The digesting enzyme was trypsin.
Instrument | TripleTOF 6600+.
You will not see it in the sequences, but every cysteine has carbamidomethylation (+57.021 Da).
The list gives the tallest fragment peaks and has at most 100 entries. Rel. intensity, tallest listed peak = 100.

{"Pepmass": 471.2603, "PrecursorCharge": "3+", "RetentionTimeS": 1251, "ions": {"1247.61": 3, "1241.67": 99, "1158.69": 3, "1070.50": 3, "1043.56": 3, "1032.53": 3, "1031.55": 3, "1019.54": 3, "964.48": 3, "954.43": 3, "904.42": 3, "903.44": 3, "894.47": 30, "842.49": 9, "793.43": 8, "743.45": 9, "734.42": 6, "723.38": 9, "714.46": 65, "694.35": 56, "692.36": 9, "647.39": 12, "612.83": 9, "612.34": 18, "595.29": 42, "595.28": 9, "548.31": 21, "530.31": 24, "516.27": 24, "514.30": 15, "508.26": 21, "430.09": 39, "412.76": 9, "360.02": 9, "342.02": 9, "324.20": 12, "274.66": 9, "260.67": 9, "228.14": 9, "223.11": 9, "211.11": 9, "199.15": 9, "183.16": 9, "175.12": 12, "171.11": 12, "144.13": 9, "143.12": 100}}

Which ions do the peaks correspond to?
175.12 [y1] | 508.26 [y4] | 595.28 [y5] | 694.35 [y6] | 793.43 [y7] | 894.47 [y8] | 1031.55 [y9] | 516.27 [y9 2+] | 1241.67 [y11] | 171.11 [b2] | 612.34 [y11-H2O 2+] | 612.83 [y11-NH3 2+] | 143.12 [a2] | 199.15 [int VV] | 647.39 [int PIHTVV]

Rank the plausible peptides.
GIPIHTVVSGFER - confident, 99%

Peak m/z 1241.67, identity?
Assignment for m/z 1241.67: y11, i.e. the last 11 residues (PIHTVVSGFER), charge 1+.